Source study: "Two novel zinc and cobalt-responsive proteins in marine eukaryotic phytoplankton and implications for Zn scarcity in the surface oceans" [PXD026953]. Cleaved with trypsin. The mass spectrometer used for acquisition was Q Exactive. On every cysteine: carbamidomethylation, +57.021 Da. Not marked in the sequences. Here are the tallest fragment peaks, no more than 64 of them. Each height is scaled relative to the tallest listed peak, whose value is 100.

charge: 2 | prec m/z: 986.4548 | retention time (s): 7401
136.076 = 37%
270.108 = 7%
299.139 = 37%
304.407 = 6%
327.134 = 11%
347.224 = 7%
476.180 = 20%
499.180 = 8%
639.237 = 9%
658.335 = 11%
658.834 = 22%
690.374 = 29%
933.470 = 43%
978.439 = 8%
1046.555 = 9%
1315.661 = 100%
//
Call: YYGDGTPGDIGWTGGQLSK
Probability: 90%
Mods: none | Molecular formula: C88H126N22O30 | Mass error: -3.0 ppm | Intensity explained: 85% | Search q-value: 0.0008 | From protein: Fucoxanthin chl a/c light-harvesting protein (Lhcr3, B8C2K6) | Protein positions: 137-155 | Precursor neutral mass: 1970.895 Da | Stretches of unproven order: G3-D4, G5-T6, P7-D9, G11-W12, T13-Q16, L17-K19
Marked peaks:
136.08	immonium Y
270.11	internal PGD
299.14	a2
327.13	b2
347.22	y3
499.18	b4
639.24	b6-H2O
658.34	y13++
690.37	y7
933.47	y9
1046.56	y10
1315.66	y13